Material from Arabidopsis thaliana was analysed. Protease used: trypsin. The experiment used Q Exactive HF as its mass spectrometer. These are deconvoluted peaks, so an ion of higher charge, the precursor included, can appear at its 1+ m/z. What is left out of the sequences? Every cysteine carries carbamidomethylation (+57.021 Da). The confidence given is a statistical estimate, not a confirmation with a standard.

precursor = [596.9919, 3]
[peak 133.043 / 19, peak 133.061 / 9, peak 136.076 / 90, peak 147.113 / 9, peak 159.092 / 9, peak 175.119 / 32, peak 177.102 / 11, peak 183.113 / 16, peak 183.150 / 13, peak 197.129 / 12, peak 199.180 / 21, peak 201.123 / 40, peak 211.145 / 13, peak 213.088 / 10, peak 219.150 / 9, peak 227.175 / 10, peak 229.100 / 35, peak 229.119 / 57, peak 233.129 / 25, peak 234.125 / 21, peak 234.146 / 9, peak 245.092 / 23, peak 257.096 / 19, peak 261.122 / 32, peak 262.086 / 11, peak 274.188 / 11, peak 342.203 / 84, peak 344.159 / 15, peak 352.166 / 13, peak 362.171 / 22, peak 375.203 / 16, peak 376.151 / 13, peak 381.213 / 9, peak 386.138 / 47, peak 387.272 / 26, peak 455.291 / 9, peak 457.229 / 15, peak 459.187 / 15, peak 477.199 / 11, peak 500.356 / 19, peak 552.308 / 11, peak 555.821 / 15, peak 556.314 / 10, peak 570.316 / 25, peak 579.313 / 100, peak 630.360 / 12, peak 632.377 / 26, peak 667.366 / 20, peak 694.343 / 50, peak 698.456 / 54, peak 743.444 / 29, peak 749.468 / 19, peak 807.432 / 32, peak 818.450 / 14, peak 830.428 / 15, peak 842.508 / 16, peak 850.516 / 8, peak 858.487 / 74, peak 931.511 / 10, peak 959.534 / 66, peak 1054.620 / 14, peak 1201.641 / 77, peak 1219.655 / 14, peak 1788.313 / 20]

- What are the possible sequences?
    LDLIDPYTCTPLIVR [0.99]

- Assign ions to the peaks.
  175.119 = y1 +R, 274.188 = y2 +V, 387.272 = y3 +I, 500.356 = y4 +L, 698.456 = y6 +TP, 858.487 = y7 +C, 959.534 = y8 +T, 1219.655 = y10 +PY, 229.119 = b2 +LD, 342.203 = b3 +L, 455.291 = b4 +I, 570.316 = b5 +D, 667.366 = b6 +P, 830.428 = b7 +Y, 1201.641 = y10-H2O, 552.308 = b5-H2O, 201.123 = a2, 183.150 = PL-CO internal, 199.180 = LI-CO internal, 211.145 = PL internal, 213.088 = DP internal, 227.175 = LI internal, 233.129 = PY-CO internal, 261.122 = PY internal, 262.086 = TC internal, 344.159 = PYT-H2O internal, 362.171 = PYT internal, 376.151 = DPY internal, 457.229 = DLID internal, 477.199 = DPYT internal, 133.043 = Imm-C(cam), 136.076 = Imm-Y

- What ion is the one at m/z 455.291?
  m/z 455.291, ion b4, the first 4 residues (LDLI), charge 1+.

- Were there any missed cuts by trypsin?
  It has none.

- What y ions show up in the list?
  y1, y2, y3, y4, y6, y7, y8 and y10.